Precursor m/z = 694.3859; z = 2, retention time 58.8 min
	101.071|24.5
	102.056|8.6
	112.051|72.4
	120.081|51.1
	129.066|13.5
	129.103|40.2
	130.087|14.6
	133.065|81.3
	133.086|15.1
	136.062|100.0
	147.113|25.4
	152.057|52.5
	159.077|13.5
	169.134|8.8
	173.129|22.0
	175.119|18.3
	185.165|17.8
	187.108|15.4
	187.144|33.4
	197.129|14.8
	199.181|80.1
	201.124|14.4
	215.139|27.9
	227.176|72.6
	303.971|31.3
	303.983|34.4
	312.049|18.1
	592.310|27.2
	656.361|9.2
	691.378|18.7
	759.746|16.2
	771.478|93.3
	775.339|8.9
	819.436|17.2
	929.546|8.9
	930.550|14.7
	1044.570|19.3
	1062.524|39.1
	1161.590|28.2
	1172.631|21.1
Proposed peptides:
* ILVDQQVW[Dioxidation]NIK (confidence 0.85)
* something unlisted (confidence 0.15)
Modifications: dioxidation on W8 | Molecular formula: C63H102N16O19 | Theoretical neutral mass: 1386.7507 Da | Error: +4.7 ppm | Intensity explained: 31% | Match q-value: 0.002 | Measured neutral mass: 1386.757 Da
Identified fragments:
a2: 199.181
b2: 227.176
y1-H2O: 129.103
y8: 1062.524
y9: 1161.590
y4: 592.310
y1: 147.113
Q immonium: 101.071
y5: 691.378
y6: 819.436
y1-NH3: 130.087

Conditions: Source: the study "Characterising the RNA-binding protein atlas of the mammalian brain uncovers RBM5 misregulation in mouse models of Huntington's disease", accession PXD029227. Origin (species): Mus musculus. Experimental condition: material: brain hemisphere dissociated cells; genotype: wild type (R6/2 littermate); treatment: UV cross-linked (254 nm); extract: oligo(dT) pull-down of RNA-bound peptides; method: Q Exactive HF, C18 nanoLC, DDA. Proteins were digested with trypsin. The technique used to fragment the peptides was HCD.